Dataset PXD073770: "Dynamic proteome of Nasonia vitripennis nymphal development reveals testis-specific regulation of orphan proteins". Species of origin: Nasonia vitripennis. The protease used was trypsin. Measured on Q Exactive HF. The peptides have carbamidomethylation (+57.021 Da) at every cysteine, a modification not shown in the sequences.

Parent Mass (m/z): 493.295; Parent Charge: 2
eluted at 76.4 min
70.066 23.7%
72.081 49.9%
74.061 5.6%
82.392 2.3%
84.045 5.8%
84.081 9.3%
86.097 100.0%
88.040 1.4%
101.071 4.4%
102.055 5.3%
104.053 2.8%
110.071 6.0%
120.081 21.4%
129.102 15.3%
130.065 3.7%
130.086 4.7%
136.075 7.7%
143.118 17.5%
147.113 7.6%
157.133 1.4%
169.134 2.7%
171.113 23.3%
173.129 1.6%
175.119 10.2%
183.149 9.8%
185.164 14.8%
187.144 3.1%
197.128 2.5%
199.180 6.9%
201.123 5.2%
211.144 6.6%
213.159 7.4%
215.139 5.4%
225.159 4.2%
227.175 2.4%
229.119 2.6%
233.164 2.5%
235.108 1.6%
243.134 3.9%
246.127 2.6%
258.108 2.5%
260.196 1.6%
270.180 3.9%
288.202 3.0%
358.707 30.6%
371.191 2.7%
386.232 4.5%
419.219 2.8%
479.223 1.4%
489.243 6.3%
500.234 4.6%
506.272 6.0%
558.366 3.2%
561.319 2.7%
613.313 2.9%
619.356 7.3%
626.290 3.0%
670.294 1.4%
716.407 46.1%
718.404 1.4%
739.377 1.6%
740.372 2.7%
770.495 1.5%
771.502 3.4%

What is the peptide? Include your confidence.
GLVPLW(diox)LR - 90%

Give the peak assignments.
175.119 -> y1; 288.202 -> y2; 506.272 -> y3; 619.356 -> y4; 716.407 -> y5; 358.707 -> y5++; 171.113 -> b2; 270.180 -> b3; 489.243 -> y3-NH3; 143.118 -> a2; 169.134 -> internal-VP-CO; 183.149 -> internal-PL-CO; 185.164 -> internal-LV-CO; 197.128 -> internal-VP; 211.144 -> internal-PL; 213.159 -> internal-LV; 70.066 -> imm P; 72.081 -> imm V; 86.097 -> imm L/I

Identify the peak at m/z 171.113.
m/z 171.113 is identified as b2, representing the first 2 residues (GL), charge 1+.

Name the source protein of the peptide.
Phosphate carrier protein, mitochondrial (A0A7M7GD93), residues 194 to 201.

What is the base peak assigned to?
Peak at m/z 86.097, assigned imm L/I: the immonium ion of leucine or isoleucine.